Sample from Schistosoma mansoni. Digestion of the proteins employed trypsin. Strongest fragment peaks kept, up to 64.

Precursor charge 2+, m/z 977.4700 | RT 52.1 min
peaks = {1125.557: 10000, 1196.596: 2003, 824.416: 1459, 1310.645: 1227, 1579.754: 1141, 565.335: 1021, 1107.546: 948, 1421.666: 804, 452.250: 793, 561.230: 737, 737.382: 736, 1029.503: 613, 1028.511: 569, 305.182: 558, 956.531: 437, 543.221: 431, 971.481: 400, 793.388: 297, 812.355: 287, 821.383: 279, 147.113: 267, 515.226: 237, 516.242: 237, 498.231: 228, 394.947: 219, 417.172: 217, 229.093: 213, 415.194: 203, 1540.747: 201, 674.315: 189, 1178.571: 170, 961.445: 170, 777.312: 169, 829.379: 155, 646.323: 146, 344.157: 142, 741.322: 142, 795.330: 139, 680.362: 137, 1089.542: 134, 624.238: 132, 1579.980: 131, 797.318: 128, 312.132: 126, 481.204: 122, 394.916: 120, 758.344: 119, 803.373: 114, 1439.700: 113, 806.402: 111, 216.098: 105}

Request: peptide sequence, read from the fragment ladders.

In neutral form, the 2+ precursor at m/z 977.4700 has a mass of 1952.925 Da.

y-ion ladder, read starting at the C-terminus, from H2O plus a proton (19.018):
y1 147.113: +128.095 = K
y3 305.182: +158.069 = a gap that may be A + S, or G + T (this step gives no order)
y4 452.250: +147.068 = F
y5 565.335: +113.085 = L/I
y6 680.362: +115.027 = D
y7 737.382: +57.020 = G
y8 824.416: +87.034 = S
y9 971.481: +147.065 = F
y10 1028.511: +57.030 = G
y11 1125.557: +97.046 = P
y12 1196.596: +71.039 = A
y13 1310.645: +114.049 = N
What remains between the final y ion and the whole peptide (MH+)? 643.29 = an unresolved gap

Reading from the N-terminal end, the b series starts at a proton (1.007):
b? 415.194: +414.187 = an unresolved gap
b? 516.242: +101.048 = T
b? 758.344: +242.102 = a gap that may be N + Q (this step gives no order)
b? 829.379: +71.035 = A

Across the two ladders, b 516.242 to the complement of y 1310.645: 128.05 = Q

From these steps alone: {414.187}TQNAPGFSGDLF{158.069}K. Mass does not tell L from I, so L stands for either.

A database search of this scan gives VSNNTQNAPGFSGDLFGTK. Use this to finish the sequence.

414.187: VSNN, 414.186 by calculation
158.069: GT, 158.069 by calculation
Calculated mass 1952.923 Da; observed 1952.925 Da.

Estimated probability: 99%
What each peak is: y1 = 147.113; internal NT = 216.098; internal NN = 229.093; y3 = 305.182; internal NTQ = 344.157; b4 = 415.194; internal SNNT = 417.172; y4 = 452.250; b5-H2O = 498.231; b5 = 516.242; internal PGFSGD = 561.230; y5 = 565.335; y6 = 680.362; y7 = 737.382; b7-NH3 = 741.322; b7 = 758.344; y8-H2O = 806.402; b8-NH3 = 812.355; y8 = 824.416; b8 = 829.379; y9 = 971.481; y10 = 1028.511; y11-H2O = 1107.546; y11 = 1125.557; y12 = 1196.596; y13 = 1310.645; y14-NH3 = 1421.666